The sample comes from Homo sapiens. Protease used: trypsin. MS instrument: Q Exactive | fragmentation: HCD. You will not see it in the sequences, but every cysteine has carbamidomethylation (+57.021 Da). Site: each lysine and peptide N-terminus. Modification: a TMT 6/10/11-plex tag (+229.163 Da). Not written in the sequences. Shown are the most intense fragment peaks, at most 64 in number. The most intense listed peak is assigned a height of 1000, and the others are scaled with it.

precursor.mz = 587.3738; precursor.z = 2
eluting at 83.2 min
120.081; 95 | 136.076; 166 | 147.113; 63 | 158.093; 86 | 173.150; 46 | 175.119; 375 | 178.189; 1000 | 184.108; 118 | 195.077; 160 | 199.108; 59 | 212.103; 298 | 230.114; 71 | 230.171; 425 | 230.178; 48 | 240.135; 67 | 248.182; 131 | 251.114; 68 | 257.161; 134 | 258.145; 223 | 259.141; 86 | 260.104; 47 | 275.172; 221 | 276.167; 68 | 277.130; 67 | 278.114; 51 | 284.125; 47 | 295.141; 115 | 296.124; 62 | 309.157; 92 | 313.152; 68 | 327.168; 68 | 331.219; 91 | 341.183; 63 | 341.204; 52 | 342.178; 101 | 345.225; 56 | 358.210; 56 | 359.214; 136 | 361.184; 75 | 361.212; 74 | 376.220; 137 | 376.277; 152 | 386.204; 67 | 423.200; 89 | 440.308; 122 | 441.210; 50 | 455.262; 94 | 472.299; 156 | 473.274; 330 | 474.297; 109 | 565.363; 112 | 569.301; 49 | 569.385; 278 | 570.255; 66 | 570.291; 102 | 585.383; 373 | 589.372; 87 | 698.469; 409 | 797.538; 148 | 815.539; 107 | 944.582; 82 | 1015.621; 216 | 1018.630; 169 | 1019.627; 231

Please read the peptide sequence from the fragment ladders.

Precursor (2+) at m/z 587.3738: neutral mass 1172.733 Da.

y-ion ladder, read starting at the C-terminus, from H2O plus a proton (19.018):
y1 175.119: +156.101 = R
y2 276.167: +101.048 = T
y ion 589.372: +313.205 = an open gap
y ion 815.539: +226.167 = tentatively L/I + L/I
Whole peptide (MH+) minus the last y ion: 358.20 = E with the terminal +229.16

b ions: N-terminus first, starting mass one proton (1.007):
b1 359.214: +358.207 = E with the terminal +229.16
b2 472.299: +113.085 = L/I
b3 585.383: +113.084 = L/I
b4 698.469: +113.086 = L/I

Between the cleavages of b 698.469 and y 276.167, by the precursor mass: 200.11 = tentatively L/I + S, or T + V, order unknown

Sequence with mass gaps: ELLL(200.11 Da)TR. Read L as L or I.

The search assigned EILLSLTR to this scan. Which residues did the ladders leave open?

SL weighs 200.116, for the gap of 200.11.
Peptide mass: 1172.733 Da (calculated).

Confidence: firm
Annotation:
158.093 → y1-NH3
175.119 → y1
230.171 → cleaved tag
259.141 → y2-NH3
276.167 → y2
331.219 → a1
359.214 → b1
472.299 → b2
585.383 → b3
589.372 → y5
698.469 → b4
815.539 → y7